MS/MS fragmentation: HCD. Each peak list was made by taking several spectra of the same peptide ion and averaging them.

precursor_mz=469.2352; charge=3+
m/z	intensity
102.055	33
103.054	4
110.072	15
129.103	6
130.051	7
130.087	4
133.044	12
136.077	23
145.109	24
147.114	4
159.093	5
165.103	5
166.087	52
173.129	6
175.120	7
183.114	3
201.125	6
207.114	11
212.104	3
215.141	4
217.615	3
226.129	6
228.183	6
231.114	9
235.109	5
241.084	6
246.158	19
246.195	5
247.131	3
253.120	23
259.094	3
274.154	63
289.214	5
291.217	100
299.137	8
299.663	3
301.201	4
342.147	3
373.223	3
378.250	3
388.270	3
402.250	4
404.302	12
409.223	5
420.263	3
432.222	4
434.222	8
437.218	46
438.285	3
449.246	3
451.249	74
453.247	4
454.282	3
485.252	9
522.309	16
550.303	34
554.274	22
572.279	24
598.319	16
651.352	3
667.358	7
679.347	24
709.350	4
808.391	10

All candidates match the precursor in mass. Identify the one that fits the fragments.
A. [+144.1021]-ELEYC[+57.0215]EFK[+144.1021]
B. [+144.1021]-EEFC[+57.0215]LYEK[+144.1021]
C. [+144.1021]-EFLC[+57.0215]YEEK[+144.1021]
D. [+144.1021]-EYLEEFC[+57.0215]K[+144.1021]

D, that is, [+144.1021]-EYLEEFC[+57.0215]K[+144.1021]. b and y ions with a match: 4 for A, 3 for B, 3 for C and 11 for D.

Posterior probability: 0.99
Labelled peaks:
291.22	y1
451.25	y2
226.13	y2²⁺
598.32	y3
299.66	y3²⁺
485.25	y6²⁺
274.15	b1
437.22	b2
550.30	b3
679.35	b4
808.39	b5
434.22	y2-NH3
217.62	y2-NH3²⁺
709.35	y4-H2O
246.16	a1
409.22	a2
522.31	a3
651.35	a4
241.08	int. EE-H2O
259.09	int. EE
102.06	imm(E)
133.04	imm(C(cam))
136.08	imm(Y)
145.11	intact tag